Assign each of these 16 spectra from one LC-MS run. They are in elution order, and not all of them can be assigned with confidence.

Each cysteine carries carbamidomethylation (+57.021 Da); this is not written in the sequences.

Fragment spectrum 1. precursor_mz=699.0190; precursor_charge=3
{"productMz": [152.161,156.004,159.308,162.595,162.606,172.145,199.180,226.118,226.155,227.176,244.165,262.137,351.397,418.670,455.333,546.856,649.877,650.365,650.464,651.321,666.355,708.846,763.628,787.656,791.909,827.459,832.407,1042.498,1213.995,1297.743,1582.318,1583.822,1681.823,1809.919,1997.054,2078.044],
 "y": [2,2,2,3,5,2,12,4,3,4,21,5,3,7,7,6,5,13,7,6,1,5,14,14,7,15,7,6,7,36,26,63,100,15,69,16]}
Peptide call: ADVKPQTNSTKNSIVTS(ph)PK 40%; else ADVKPQTNSTKNS(ph)IVTSPK 40%
These differ only in where the modification sits.
Identified fragments, assuming the first: 1681.823 is y15, 1583.822 is b15, 244.165 is y2, 1809.919 is y16, 827.459 is y8-98, 832.407 is y15-18^2, 1042.498 is b10, 226.118 is int. PQ, 226.155 is y2-18, 666.355 is p-98^3

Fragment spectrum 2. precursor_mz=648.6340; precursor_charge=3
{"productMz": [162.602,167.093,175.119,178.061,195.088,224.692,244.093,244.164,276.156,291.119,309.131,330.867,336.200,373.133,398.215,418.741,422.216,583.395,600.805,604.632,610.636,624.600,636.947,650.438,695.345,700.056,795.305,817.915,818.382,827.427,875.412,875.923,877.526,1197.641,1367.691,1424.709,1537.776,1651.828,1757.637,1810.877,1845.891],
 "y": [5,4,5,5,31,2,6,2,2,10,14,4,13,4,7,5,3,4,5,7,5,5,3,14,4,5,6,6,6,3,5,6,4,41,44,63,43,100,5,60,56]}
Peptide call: GHNLGPGWTEGS(ph)PTAARR 80%; else GHNLGPGWT(ph)EGSPTAARR 5%
These differ only in where the modification sits.
Identified fragments, assuming the first: 1651.828 is y16-98, 1424.709 is y14-98, 1367.691 is y13-98, 1537.776 is y15-98, 195.088 is b2, 309.131 is b3, 336.200 is y6^2, 291.119 is b3-18, 818.382 is y15^2, 875.412 is y16^2, 175.119 is y1, 167.093 is a2, 422.216 is b4

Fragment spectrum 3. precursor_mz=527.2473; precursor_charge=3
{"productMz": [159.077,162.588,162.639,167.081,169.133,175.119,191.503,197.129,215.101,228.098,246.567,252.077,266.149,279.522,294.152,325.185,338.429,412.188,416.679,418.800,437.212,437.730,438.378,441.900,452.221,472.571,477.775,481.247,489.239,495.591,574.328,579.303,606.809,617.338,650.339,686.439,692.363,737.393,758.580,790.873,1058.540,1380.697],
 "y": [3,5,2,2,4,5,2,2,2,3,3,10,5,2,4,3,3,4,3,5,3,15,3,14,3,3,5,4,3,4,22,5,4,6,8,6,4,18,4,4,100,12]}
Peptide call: TGS(ph)PVPSHYSALQR 98%
PTMs: phosphorylation on S3
Elemental formula: C65H103N20O24P
Monoisotopic mass: 1578.7192 Da
Protein: Phosphatidylinositol 4,5-bisphosphate 5-phosphatase A (LOC113110387, A0A6P6Q9Y1)
Identified fragments: 1058.540 is y9, 574.328 is y5, 737.393 is y6, 437.730 is y7^2, 1380.697 is y13-98, 579.303 is y10^2, 175.119 is y1, 481.247 is y8^2, 169.133 is int. PV-28, 159.077 is b2, 228.098 is b3-98, 197.129 is int. PV

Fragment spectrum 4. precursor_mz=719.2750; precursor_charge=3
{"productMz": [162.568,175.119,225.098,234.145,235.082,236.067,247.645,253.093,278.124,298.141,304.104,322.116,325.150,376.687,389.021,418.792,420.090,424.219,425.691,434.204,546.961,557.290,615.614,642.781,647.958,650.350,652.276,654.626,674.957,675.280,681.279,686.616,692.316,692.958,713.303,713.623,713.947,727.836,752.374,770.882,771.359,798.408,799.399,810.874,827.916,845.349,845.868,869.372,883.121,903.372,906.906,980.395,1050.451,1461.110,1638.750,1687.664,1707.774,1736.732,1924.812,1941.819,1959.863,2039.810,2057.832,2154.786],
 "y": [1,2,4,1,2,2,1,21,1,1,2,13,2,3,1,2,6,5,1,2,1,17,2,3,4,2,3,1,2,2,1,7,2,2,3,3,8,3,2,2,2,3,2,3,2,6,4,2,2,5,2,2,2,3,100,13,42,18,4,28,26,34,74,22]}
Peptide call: DHS(ph)PSAVAYNS(ph)DEERYR 99%
PTMs: phosphorylation on S3 and phosphorylation on S11
Elemental formula: C83H124N26O38P2
Monoisotopic mass: 2154.8045 Da
Protein: Pre-mRNA 3'-end-processing factor FIP1 (fip1l1b, A0A6P6JJL8)
Identified fragments: 1638.750 is y14-98, 253.093 is b2, 1736.732 is y14, 322.116 is b3-98, 686.616 is p-98^3, 420.090 is b3, 903.372 is y15-98^2, 225.098 is a2, 727.836 is y12-98^2, 642.781 is y10-98^2, 376.687 is y5^2, 771.359 is y13-98^2, 692.316 is y11-98^2, 1050.451 is y8-98, 175.119 is y1, 235.082 is b2-18, 434.204 is y6^2, 752.374 is y5, 247.645 is y3^2, 425.691 is y6-17^2

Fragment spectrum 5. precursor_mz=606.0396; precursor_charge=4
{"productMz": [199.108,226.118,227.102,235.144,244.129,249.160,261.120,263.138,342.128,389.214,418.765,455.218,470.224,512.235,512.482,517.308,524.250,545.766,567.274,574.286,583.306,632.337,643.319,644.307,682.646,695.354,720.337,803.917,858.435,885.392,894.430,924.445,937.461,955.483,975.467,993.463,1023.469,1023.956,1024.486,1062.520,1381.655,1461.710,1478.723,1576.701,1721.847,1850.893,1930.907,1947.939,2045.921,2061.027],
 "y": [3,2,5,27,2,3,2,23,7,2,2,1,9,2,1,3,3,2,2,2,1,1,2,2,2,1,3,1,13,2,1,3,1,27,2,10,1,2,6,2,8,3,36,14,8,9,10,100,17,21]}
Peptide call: VYLPEDKPPPYS(ph)PPEDKKNQ 99%
PTMs: phosphorylation on S12
Elemental formula: C107H162N25O37P
Monoisotopic mass: 2420.1301 Da
Identified fragments: 1947.939 is y17-98, 1478.723 is y13-98, 955.483 is y8, 235.144 is a2, 263.138 is b2, 2061.027 is y18-98, 2045.921 is y17, 1576.701 is y13, 858.435 is y7, 470.224 is int. PEDK, 1850.893 is y16-98, 1721.847 is y15-98, 342.128 is int. PED, 227.102 is int. PE, 199.108 is int. PE-28, 517.308 is y4, 720.337 is y18^3, 512.235 is y17^4, 567.274 is int. PEDKP, 261.120 is y2, 682.646 is y17^3, 389.214 is y3, 244.129 is int. DK, 1023.469 is y17^2, 803.917 is y14-98^2, 632.337 is y5, 512.482 is y17^4 isotope

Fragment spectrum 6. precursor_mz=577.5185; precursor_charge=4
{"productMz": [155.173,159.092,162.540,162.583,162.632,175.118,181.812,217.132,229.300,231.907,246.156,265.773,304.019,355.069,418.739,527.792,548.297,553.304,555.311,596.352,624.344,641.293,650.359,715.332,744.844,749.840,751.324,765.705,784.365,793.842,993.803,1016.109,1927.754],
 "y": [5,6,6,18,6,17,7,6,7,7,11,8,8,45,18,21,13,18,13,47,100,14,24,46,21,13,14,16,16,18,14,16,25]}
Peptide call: LRPEGAPSGFYLHS(ph)PEGGEAR 85%
PTMs: phosphorylation on S14
Elemental formula: C98H148N29O34P
Monoisotopic mass: 2306.0481 Da
Protein: Calmodulin-regulated spectrin-associated protein 3 (LOC113080504, A0A6P6NIZ9)
Identified fragments: 624.344 is b6, 596.352 is a6, 715.332 is y7, 744.844 is y14-98^2, 553.304 is b5, 793.842 is y14^2, 175.118 is y1, 784.365 is y8-98, 246.156 is y2

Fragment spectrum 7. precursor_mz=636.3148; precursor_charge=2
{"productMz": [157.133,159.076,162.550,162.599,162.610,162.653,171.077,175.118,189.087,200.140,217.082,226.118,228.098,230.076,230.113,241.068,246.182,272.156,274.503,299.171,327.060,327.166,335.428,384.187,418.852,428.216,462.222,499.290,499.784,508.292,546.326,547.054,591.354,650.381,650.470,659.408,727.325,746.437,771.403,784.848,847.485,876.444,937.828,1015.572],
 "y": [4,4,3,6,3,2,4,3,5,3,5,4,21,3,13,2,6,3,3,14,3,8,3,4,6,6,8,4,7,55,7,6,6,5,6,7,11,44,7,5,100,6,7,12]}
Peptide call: TGS(ph)VTSLNSVVK 99%
PTMs: phosphorylation on S3
Elemental formula: C50H91N14O22P
Monoisotopic mass: 1270.6170 Da
Identified fragments: 847.485 is y8, 508.292 is y10-98^2, 746.437 is y7, 228.098 is b3-98, 1015.572 is y10-98, 327.166 is b4-98, 546.326 is y5, 659.408 is y6, 246.182 is y2, 428.216 is b5-98, 189.087 is int. TS, 171.077 is int. TS-18, 159.076 is b2

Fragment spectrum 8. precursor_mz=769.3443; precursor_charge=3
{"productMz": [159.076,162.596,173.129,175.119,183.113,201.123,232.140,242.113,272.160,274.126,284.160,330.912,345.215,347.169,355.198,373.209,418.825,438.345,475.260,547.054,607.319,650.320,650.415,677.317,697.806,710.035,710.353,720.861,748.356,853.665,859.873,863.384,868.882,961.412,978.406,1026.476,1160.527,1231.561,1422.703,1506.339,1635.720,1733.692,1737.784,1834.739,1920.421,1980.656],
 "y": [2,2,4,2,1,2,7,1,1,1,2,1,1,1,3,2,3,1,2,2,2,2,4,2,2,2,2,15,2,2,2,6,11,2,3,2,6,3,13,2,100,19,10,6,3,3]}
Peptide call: VTTGLTPGSYAS(ph)LDDASDKDGR 98%
PTMs: phosphorylation on S12
Elemental formula: C92H149N26O41P
Monoisotopic mass: 2305.0111 Da
Protein: CLIP-associating protein 2 isoform X1 (clasp2, A0A6P6RGA5)
Identified fragments: 1635.720 is y16-98, 1733.692 is y16, 868.882 is y17-98^2, 232.140 is y2, 1834.739 is y17, 1160.527 is y11-98, 863.384 is y8, 173.129 is a2, 1231.561 is y12-98, 978.406 is y9, 748.356 is y7, 373.209 is int. TTGL, 697.806 is y13-98^2, 201.123 is b2, 284.160 is b3-18, 475.260 is y4, 677.317 is y6, 175.119 is y1, 159.076 is int. TG, 242.113 is int. PGS, 347.169 is y3, 272.160 is int. TGL, 183.113 is b2-18

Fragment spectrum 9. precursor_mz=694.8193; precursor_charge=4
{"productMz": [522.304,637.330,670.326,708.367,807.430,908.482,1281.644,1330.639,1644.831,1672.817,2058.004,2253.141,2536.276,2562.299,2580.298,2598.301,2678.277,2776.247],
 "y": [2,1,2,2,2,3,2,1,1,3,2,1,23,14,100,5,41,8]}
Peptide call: GNRPEGGS(ph)TS(ph)RDRQPITVADFISR 30%; else GNRPEGGS(ph)T(ph)SRDRQPITVADFISR 15%; else GNRPEGGST(ph)S(ph)RDRQPITVADFISR 15%
These differ only in where the modification sits.
Identified fragments, assuming the first: 2776.247 is p, 908.482 is y8, 708.367 is y6, 522.304 is y4, 670.326 is p-98^4, 807.430 is y7, 637.330 is y5

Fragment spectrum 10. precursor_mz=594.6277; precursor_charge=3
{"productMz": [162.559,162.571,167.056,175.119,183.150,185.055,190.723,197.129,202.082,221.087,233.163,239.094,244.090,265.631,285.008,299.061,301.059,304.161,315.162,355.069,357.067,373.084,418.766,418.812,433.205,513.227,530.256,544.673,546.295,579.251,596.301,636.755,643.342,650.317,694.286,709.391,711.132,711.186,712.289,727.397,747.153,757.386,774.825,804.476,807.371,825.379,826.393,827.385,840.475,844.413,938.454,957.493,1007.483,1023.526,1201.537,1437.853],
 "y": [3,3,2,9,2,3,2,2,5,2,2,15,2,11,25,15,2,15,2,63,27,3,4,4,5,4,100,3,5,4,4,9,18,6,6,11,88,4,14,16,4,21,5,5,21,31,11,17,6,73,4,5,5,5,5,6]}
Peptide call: KVS(ph)TDTLISNLPEER 60%; else KVST(ph)DTLISNLPEER 35%
These differ only in where the modification sits.
Identified fragments, assuming the first: 530.256 is y4, 844.413 is y7, 825.379 is b7, 807.371 is b7-18, 757.386 is y6, 643.342 is y5, 827.385 is y14^2, 727.397 is b7-98, 304.161 is y2, 712.289 is b6, 265.631 is y4^2, 826.393 is y7-18, 175.119 is y1, 840.475 is b8-98, 694.286 is b6-18, 1007.483 is b9-18, 957.493 is y8, 433.205 is y3, 202.082 is int. SN, 938.454 is b8, 513.227 is y4-17

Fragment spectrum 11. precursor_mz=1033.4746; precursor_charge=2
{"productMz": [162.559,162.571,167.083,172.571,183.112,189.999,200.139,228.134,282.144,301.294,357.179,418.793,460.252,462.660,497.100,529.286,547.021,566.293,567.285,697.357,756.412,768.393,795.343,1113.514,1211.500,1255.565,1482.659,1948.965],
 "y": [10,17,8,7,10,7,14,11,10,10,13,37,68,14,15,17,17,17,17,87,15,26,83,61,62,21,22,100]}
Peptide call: QVAGLDSALSEEAPAS(ph)PSTR 90%
PTMs: phosphorylation on S16
Elemental formula: C82H137N24O36P
Monoisotopic mass: 2064.9365 Da
Identified fragments: 697.357 is y7-98, 795.343 is y7, 460.252 is y4, 1211.500 is y11, 1113.514 is y11-98, 768.393 is y8-98, 1482.659 is y14, 567.285 is b6-17, 566.293 is b6-18, 200.139 is a2, 357.179 is int. AGLD, 228.134 is b2, 282.144 is b3-17

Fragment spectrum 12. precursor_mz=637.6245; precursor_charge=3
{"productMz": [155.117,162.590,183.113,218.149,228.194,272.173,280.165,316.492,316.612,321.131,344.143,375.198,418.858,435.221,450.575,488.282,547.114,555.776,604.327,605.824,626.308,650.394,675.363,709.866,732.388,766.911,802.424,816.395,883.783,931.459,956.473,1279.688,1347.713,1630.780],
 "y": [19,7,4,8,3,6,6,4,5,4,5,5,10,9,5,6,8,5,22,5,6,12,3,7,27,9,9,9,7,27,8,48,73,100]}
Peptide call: S(ph)LPSS(ph)PLLSHQALNMR 65%; else S(ph)LPS(ph)SPLLSHQALNMR 20%
These differ only in where the modification sits.
Identified fragments, assuming the first: 1630.780 is y14, 1279.688 is y11, 732.388 is y6, 604.327 is y5, 766.911 is y14-98^2, 435.221 is y7^2, 956.473 is y8, 280.165 is b3-98, 183.113 is b2-98

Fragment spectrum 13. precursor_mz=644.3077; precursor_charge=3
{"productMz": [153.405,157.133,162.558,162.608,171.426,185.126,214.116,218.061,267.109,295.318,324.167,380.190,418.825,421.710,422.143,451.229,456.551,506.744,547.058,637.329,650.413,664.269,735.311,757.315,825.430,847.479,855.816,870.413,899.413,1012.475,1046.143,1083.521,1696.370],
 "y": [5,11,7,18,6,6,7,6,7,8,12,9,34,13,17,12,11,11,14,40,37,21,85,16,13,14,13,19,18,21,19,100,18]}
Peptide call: LDNNHYIAAAIALEHS(ph)V 90%
PTMs: phosphorylation on S16
Elemental formula: C82H128N23O29P
Monoisotopic mass: 1929.8986 Da
Protein: Adenosine receptor A1 (LOC113107626, A0A6P6PXA2)
Identified fragments: 1083.521 is b10, 735.311 is y6, 637.329 is y6-98, 664.269 is y5, 1012.475 is b9, 870.413 is b7, 422.143 is y3, 757.315 is b6, 324.167 is y3-98, 451.229 is int. ALEH, 506.744 is b9^2, 157.133 is int. IA-28, 380.190 is int. LEH, 267.109 is int. EH, 214.116 is int. AAA, 185.126 is int. IA

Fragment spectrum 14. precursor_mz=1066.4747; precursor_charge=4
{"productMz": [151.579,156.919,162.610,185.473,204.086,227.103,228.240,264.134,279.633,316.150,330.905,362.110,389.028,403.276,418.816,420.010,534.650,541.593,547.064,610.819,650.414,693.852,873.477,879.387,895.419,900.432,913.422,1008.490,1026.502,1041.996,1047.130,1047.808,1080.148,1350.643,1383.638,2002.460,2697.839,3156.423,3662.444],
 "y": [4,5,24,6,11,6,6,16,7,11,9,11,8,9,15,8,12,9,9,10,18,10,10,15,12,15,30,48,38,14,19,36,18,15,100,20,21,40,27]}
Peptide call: LPSVEDSANLPPS(ph)PPPS(ph)PAAEHFGPLDPDVGDEEEAGPLR 55%
Identified fragments: 1383.638 is y13, 1008.490 is b10-18, 1026.502 is b10, 913.422 is b9, 900.432 is y8, 1041.996 is p-98^4, 895.419 is b9-18, 316.150 is int. SVE, 362.110 is int. PPS(ph)

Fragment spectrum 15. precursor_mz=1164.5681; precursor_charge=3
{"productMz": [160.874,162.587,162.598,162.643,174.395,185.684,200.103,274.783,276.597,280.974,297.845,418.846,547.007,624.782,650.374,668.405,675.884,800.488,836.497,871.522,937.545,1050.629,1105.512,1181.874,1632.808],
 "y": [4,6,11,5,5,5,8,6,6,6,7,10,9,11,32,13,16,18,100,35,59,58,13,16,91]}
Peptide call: AQAVLQAVSAVQEGGS(ph)PSSAAGES(ph)VLTPAPSPVLR 20%; else AQAVLQAVS(ph)AVQEGGSPSSAAGES(ph)VLTPAPSPVLR 10%; else AQAVLQAVS(ph)AVQEGGS(ph)PSSAAGESVLTPAPSPVLR 10%
These differ only in where the modification sits.
Identified fragments, assuming the first: 836.497 is y8, 937.545 is y9, 1050.629 is y10, 668.405 is y6, 200.103 is b2

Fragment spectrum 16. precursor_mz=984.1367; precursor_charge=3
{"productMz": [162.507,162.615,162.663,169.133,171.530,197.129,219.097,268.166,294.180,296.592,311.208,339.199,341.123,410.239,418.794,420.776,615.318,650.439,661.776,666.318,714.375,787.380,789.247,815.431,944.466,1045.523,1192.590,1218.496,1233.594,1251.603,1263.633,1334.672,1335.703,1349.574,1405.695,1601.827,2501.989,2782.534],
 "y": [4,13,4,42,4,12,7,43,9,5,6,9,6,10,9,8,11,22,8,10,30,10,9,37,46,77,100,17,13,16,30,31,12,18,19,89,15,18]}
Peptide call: GPS(ph)PLTMGAQDTLPVAAAFTETVSAYFK 75%; else GPSPLT(ph)MGAQDTLPVAAAFTETVSAYFK 15%
These differ only in where the modification sits.
Identified fragments, assuming the first: 1192.590 is y10, 1601.827 is y15, 1045.523 is y9, 944.466 is y8, 268.166 is int. PVA, 169.133 is int. PV-28, 815.431 is y7, 1334.672 is y12, 714.375 is y6, 1263.633 is y11, 1405.695 is y13, 1349.574 is b13, 1218.496 is b12-18, 1251.603 is b13-98, 197.129 is int. PV, 615.318 is y5, 410.239 is int. PVAAA, 666.318 is b7-98, 294.180 is y2

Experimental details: The biological material was derived from Carassius carassius. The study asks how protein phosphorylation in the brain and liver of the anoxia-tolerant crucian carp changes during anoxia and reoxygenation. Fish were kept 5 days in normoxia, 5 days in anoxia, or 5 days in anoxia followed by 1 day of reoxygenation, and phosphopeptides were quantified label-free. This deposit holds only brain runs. The sample: material: brain; extract: phosphopeptides (TiO2 enrichment). Peptides were generated by digestion with trypsin. The instrument used was Q Exactive.